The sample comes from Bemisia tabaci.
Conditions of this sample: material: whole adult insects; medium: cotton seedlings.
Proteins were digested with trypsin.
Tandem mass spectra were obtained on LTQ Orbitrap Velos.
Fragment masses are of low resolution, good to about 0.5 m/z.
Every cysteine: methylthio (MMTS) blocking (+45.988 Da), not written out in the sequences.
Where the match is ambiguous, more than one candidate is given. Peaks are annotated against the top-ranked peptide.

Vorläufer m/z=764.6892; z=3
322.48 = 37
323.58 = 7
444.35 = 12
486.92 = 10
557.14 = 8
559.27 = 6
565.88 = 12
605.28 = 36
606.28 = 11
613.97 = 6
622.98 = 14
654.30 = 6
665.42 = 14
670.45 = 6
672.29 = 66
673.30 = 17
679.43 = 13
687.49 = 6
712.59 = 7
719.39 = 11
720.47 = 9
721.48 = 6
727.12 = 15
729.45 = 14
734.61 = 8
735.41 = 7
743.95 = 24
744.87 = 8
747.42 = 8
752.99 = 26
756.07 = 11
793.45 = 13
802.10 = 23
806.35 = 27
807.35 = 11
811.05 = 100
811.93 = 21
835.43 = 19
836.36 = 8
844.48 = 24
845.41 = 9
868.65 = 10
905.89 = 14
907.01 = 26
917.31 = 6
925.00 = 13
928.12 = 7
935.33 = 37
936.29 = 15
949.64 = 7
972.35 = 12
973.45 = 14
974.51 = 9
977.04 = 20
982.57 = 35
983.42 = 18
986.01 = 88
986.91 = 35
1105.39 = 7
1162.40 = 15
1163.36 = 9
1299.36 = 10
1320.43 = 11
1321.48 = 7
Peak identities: 322.48 [y(2) +FR], 605.28 [y(5) +PAD], 719.39 [y(6) +N], 806.35 [y(7) +S], 935.33 [y(8) +E], 1105.39 [y(10) +GI], 1162.40 [y(11) +G], 1320.43 [y(13) +GT], 729.45 [y(14)^2 +H], 811.05 [y(15)^2 +Y], 868.65 [y(16)^2 +D], 925.00 [y(17)^2 +I], 982.57 [y(18)^2 +D], 727.12 [y(20)^3 +SK], 444.35 [b(4)], 672.29 [b(6) +ID], 835.43 [b(7) +Y], 972.35 [b(8) +H], 565.88 [b(10)^2 +GT], 622.98 [b(12)^2 +GG], 679.43 [b(13)^2 +I], 743.95 [b(14)^2 +E], 844.48 [b(16)^2 +SN], 986.01 [b(19)^2 +PAD], 917.31 [y(8)-H2O], 973.45 [y(18)-H2O^2], 654.30 [b(6)-H2O], 670.45 [b(13)-H2O^2], 977.04 [b(19)-H2O^2], 486.92 [b(8)^2 or y(14)^3], 606.28 [y(5) isotope], 673.30 [b(6) isotope], 807.35 [y(7) isotope], 836.36 [b(7) isotope], 936.29 [y(8) isotope], 1163.36 [y(11) isotope], 1321.48 [y(13) isotope]
Likeliest peptide: (ac)-ASKDIDYHGTGGIESNPADFR
Confidence: almost certain, 99%
Mods: acetylation on the N-terminus
Formula: C98H146N28O36
Precursor mass error: +0.1 ppm
Share of listed intensity explained: 71%
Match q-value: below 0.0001
Source protein: Small ribosomal subunit protein uS10 (BEMITA_LOCUS6754, A0A9P0F4I9)
Location: 2-22
Precursor neutral mass: 2291.046 Da
Stretches of unproven order: S2-K3, G9-T10, P17-D19, F20-R21